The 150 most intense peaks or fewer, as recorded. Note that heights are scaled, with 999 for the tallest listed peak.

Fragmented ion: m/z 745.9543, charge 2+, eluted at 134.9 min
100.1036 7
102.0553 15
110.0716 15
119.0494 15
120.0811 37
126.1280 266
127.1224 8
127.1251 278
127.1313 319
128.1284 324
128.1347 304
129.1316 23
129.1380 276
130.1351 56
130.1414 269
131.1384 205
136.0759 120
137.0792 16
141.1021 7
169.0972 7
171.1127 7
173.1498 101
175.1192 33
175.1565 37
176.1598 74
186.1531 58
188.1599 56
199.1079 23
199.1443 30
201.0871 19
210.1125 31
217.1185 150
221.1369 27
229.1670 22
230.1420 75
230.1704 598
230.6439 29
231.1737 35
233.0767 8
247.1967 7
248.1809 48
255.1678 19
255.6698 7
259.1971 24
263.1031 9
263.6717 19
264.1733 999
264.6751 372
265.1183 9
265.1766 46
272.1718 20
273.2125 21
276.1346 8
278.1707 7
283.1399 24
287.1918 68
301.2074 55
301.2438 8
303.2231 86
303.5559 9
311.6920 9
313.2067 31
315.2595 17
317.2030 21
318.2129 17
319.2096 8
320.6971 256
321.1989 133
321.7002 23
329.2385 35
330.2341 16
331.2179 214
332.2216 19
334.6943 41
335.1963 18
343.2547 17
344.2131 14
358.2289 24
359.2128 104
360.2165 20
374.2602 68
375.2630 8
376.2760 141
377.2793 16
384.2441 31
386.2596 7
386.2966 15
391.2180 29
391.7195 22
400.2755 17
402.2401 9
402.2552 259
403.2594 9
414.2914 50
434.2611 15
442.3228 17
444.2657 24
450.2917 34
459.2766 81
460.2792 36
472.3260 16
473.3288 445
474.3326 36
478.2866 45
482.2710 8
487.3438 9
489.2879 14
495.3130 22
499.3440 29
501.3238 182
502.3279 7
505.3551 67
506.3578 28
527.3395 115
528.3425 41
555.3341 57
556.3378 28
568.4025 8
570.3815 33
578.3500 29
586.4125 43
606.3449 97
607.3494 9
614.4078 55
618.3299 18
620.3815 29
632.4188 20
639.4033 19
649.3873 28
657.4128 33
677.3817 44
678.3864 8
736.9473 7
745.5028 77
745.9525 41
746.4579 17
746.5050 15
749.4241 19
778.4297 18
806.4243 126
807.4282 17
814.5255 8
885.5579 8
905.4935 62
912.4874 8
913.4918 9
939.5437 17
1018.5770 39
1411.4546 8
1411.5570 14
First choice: [TMT6plex]-TFQAEVLPK[TMT6plex]
Probability: 99%
Formula: C64[13C]8H117N13[15N]2O18
Error: +2.0 ppm
Share of listed intensity explained: 47%
Bonds covered: 8 of 8
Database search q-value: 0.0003
Protein: MAPEG family protein (EHUX00137_LOCUS33290, A0A6V2UD34)
Location: 207-215
Taxon: Emiliania huxleyi
Order not shown by the fragments: none
Peak annotations: 376.2760 (y1), 473.3288 (y2), 586.4125 (y3), 814.5255 (y5), 885.5579 (y6), 331.2179 (b1), 478.2866 (b2), 606.3449 (b3), 677.3817 (b4), 806.4243 (b5), 905.4935 (b6), 1018.5770 (b7), 568.4025 (y3-H2O), 303.2231 (a1), 450.2917 (a2), 578.3500 (a3), 649.3873 (a4), 778.4297 (a5), 736.9473 (p-H2O(2+)), 745.9525 (p(2+)), 102.0553 (immonium E), 120.0811 (immonium F), 230.1704 (intact tag), 126.1280 (tag reporter), 127.1224 (tag reporter), 127.1251 (tag reporter), 127.1313 (tag reporter), 128.1284 (tag reporter), 128.1347 (tag reporter), 129.1316 (tag reporter), 129.1380 (tag reporter), 130.1351 (tag reporter), 130.1414 (tag reporter), 131.1384 (tag reporter), 231.1737 (intact tag isotope), 332.2216 (b1 isotope), 377.2793 (y1 isotope), 474.3326 (y2 isotope), 607.3494 (b3 isotope), 678.3864 (b4 isotope), 746.4579 (p(2+) isotope), 807.4282 (b5 isotope)

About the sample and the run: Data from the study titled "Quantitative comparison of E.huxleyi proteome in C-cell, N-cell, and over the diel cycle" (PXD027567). Species: Emiliania huxleyi. Protein digestion was performed with trypsin. The measurements used Q Exactive HF as the mass spectrometer and HCD for fragmentation.